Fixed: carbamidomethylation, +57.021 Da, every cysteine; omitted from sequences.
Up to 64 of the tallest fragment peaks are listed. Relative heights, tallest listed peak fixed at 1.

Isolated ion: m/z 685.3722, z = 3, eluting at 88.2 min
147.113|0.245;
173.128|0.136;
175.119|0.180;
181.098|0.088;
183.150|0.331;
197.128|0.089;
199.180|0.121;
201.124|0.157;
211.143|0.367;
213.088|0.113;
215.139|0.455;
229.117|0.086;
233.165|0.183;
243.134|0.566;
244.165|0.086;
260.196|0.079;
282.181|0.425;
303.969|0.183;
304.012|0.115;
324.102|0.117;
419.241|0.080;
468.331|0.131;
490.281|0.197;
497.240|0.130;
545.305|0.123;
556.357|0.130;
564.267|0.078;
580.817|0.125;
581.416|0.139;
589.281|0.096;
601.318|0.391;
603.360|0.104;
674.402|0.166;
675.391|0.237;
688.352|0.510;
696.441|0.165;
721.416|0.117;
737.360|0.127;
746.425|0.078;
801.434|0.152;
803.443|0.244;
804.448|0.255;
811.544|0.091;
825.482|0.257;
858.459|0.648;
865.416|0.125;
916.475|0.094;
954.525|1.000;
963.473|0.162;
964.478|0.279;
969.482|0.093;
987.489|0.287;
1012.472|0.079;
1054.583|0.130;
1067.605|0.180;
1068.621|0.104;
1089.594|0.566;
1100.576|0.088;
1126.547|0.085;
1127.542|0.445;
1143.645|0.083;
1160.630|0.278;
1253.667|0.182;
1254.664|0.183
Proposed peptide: RLVVLDEELEGISPDELK
Confidence: 99%
PTMs: none
Elemental formula: C90H152N22O32
Calculated monoisotopic mass: 2053.0943 Da
Precursor mass error: +0.2 ppm
Share of listed intensity explained: 36%
Bonds covered: 12 of 17
Protein match: Glia maturation factor beta (GMFB, P60984)
Protein positions: 41-58
Species: Bos taurus
Order not shown by the fragments: R1-V4, P14-E16
Interpreted peaks:
y(1)	147.113
y(2)	260.196
y(5)	601.318
y(6)	688.352
y(7)	801.434
y(8)	858.459
y(9)	987.489
y(10)	1100.576
y(13)^2+	737.360
b(4)	468.331
b(5)	581.416
b(6)	696.441
b(7)	825.482
b(8)	954.525
b(9)	1067.605
b(11)	1253.667
y(9)-18	969.482
b(11) M+1	1254.664

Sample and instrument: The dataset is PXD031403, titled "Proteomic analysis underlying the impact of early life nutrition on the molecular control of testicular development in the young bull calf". Taxon: Bos taurus. Sample conditions: material: testes parenchyma. Enzyme used for proteolysis: trypsin. MS/MS on Q Exactive, fragmentation by HCD.